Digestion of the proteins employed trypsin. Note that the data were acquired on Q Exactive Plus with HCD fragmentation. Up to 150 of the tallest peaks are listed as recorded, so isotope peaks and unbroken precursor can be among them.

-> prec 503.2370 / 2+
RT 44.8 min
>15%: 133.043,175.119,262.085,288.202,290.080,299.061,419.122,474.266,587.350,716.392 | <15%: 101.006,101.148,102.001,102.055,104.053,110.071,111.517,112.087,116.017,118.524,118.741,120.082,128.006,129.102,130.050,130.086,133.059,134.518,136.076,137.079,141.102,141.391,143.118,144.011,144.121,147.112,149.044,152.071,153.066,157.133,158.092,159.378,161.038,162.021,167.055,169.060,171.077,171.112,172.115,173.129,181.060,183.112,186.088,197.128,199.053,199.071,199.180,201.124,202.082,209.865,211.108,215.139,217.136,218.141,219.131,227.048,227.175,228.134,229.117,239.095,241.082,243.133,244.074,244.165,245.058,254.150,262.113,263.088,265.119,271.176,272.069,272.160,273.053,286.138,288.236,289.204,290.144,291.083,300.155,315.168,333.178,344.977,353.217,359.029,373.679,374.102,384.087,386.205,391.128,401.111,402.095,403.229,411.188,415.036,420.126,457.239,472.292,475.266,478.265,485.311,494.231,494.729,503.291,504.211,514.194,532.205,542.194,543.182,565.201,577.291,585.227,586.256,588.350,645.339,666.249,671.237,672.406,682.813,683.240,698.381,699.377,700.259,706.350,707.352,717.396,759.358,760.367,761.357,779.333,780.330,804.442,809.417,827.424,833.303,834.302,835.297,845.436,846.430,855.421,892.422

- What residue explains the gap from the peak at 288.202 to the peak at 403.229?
  Measured gap 115.027 versus residue mass 115.027: a match to aspartate (D).

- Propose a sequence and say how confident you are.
  * C[Carbamidomethyl]EELADLR (0.99)

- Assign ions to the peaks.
  102.055 E immonium | 112.087 R-NH3 immonium | 133.043 a1 | 158.092 y1-NH3 | 175.119 y1 | 201.124 internal DL-CO | 215.139 internal EL-CO | 229.117 internal DL | 243.133 internal EL | 262.085 a2 | 263.088 a2 13C | 271.176 y2-NH3 | 272.069 b2-H2O | 288.202 y2 | 289.204 y2 13C | 290.080 b2 | 291.083 b2 13C | 300.155 internal LAD | 386.205 y3-NH3 | 391.128 a3 | 401.111 b3-H2O | 403.229 y3 | 419.122 b3 | 420.126 b3 13C | 457.239 y4-NH3 | 474.266 y4 | 475.266 y4 13C | 494.231 prec-H2O++ | 494.729 prec-H2O++ 13C | 504.211 a4 | 514.194 b4-H2O | 532.205 b4 | 585.227 b5-H2O | 587.350 y5 | 588.350 y5 13C | 698.381 y6-H2O | 700.259 b6-H2O | 716.392 y6 | 717.396 y6 13C | 827.424 y7-H2O | 845.436 y7